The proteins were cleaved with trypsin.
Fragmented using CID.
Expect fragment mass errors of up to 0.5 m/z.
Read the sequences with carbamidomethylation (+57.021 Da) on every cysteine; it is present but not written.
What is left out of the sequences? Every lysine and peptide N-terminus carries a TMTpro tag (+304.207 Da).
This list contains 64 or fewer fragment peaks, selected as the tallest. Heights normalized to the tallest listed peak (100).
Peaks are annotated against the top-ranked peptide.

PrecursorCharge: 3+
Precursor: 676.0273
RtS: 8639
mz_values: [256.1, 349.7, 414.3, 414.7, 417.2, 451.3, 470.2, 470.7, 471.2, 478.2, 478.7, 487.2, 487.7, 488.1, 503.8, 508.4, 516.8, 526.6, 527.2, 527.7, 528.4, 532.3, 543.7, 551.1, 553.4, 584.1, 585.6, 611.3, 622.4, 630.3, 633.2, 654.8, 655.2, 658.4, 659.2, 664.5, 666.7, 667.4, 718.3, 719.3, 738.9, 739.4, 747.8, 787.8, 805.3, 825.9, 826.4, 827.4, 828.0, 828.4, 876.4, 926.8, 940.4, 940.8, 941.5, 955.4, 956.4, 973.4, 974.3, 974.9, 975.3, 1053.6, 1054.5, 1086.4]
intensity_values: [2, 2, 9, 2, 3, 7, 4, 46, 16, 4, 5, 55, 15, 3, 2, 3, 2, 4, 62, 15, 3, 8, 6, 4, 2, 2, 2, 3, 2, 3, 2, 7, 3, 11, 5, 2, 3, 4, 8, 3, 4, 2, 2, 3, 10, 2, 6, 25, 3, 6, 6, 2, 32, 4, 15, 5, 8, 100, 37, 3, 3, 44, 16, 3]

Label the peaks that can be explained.
973.4 -> y8, 527.2 -> b6++, 487.2 -> y8++, 470.7 -> b5++, 1053.6 -> b6, 974.3 -> y8 iso1, 940.4 -> b5, 827.4 -> b4, 1054.5 -> b6 iso1, 805.3 -> y6, 414.3 -> b4++, 956.4 -> y8-NH3, 718.3 -> y5, 532.3 -> y4, 543.7 -> y9++, 876.4 -> y7, 955.4 -> y8-H2O, 417.2 -> y3, 611.3 -> b8++, 1086.4 -> y9, 719.3 -> y5 iso1, 787.8 -> y13++

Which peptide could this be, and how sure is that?
FVFEIIPASWDQNR
Match confidence: high

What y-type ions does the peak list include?
y3, y4, y5, y6, y7, y8, y9 and y13.